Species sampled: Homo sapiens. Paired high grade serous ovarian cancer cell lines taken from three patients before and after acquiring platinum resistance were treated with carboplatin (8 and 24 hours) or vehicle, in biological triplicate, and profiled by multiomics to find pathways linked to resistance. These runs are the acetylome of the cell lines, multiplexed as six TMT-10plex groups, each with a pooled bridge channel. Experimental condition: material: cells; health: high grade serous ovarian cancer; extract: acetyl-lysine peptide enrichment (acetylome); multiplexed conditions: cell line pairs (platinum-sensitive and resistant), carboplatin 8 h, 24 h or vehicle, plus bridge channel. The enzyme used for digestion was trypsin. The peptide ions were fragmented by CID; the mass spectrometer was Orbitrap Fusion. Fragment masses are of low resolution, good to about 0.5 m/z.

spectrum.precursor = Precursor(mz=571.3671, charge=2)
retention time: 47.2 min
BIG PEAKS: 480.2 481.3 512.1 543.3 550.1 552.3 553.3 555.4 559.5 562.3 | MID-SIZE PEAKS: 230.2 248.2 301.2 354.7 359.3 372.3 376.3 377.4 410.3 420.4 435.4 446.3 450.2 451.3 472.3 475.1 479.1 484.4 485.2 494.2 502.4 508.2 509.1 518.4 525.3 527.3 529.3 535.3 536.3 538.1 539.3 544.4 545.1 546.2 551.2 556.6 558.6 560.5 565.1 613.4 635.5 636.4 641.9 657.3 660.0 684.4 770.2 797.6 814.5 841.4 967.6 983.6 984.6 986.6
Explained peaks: [(529.3, "y4"), (657.3, "y5"), (841.4, "y7"), (301.2, "b1"), (372.3, "b2"), (485.2, "b3"), (613.4, "b4"), (684.4, "b5"), (797.6, "b6"), (967.6, "b7"), (484.4, "b7 2+"), (562.3, "p-H2O 2+")]
Sequence: [TMT6plex]-AALQALK[Acetyl]R
ID confidence: 99%
Mods: a TMT 6/10/11-plex tag on the N-terminus and acetylation on K7; Theoretical neutral mass: 1140.7182 Da; Precursor error: +1.3 ppm; Intensity explained: 17%; Bonds covered: 7 of 7; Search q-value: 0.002; Measured neutral mass: 1140.720 Da